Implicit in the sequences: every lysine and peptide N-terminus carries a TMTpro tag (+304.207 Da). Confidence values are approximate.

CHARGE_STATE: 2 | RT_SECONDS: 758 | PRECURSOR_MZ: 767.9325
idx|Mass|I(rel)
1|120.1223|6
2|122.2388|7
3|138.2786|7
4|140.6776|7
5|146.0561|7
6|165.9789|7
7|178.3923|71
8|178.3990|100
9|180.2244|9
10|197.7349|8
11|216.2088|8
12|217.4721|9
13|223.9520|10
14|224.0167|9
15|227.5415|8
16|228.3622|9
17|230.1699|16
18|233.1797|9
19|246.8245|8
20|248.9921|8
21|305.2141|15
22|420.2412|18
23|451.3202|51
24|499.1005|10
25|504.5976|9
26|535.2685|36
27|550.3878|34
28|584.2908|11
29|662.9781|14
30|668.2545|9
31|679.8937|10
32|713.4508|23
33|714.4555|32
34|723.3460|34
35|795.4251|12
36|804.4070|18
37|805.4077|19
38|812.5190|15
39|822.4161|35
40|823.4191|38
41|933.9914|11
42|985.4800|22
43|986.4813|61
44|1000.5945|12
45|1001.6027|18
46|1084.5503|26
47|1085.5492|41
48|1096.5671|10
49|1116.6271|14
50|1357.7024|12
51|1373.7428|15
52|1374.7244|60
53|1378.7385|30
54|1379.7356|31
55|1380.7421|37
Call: DDSTVYVK
Probability: 99%
Not ruled out: nothing close
PTMs: only the fixed ones
Elemental formula: C56[13C]14H113N11[15N]4O22
Precursor mass error: -2.0 ppm
Intensity explained: 29%
Bond coverage: 6 of 7
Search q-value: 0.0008
Protein: Transcription factor AZF1 (AZF1, P41696)
Species: Saccharomyces cerevisiae
Fragment assignments:
  451.3202 y1
  550.3878 y2
  713.4508 y3
  812.5190 y4
  1000.5945 y6
  420.2412 b1
  535.2685 b2
  723.3460 b4
  822.4161 b5
  985.4800 b6
  1084.5503 b7
  804.4070 b5-H2O
  305.2141 cleaved tag

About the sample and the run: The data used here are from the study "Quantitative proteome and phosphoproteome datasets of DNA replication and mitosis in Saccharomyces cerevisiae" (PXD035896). Biological source: Saccharomyces cerevisiae. Conditions of this sample: strain: W303; material: cells; genotype: wild type; medium: YEPD (yeast extract, peptone, glucose); method: TMT isobaric labelling. The enzyme used for digestion was trypsin. Fragmentation | HCD.